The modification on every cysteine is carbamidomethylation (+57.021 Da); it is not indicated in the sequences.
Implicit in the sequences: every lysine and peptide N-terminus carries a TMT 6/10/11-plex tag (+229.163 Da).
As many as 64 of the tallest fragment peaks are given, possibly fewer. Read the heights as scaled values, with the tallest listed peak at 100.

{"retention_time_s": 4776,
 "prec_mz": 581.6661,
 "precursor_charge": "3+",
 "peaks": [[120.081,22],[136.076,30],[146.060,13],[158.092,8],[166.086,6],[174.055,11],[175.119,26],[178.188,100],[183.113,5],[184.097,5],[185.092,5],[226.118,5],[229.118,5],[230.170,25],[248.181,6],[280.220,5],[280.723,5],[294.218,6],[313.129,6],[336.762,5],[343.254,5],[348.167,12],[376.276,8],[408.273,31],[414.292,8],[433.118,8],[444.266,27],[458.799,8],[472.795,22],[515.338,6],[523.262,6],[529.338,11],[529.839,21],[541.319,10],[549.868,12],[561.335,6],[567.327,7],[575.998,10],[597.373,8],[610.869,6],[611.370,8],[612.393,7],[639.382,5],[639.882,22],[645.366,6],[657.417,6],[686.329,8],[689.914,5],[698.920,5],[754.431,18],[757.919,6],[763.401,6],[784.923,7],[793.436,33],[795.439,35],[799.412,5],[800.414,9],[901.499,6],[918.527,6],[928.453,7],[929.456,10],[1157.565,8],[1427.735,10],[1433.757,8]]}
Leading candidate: KLDELYGTW[+3.9949]R
Certainty: fairly high, 90%
PTMs: oxidation to kynurenine on W9
Calculated mass: 1741.9769 Da
Precursor error: -0.2 ppm
Share of listed intensity explained: 28%
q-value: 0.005
Taxon: Homo sapiens
Neutral mass: 1741.976 Da
Order taken from the database: L2-D3, T8-W9
Assigned peaks: 175.119 = y1; 523.262 = y4; 686.329 = y5; 799.412 = y6; 928.453 = y7; 294.218 = b1++; 408.273 = b3++; 472.795 = b4++; 529.338 = b5++; 610.869 = b6++; 639.382 = b7++; 158.092 = y1-NH3; 348.167 = y2-NH3; 136.076 = Imm-Y; 230.170 = cleaved tag; 611.370 = b6++ M+1

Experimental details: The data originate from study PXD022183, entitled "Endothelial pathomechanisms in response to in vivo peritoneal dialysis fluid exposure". Organism: Homo sapiens. For digestion, trypsin was used. Tandem mass spectra were obtained on Q Exactive by means of HCD fragmentation.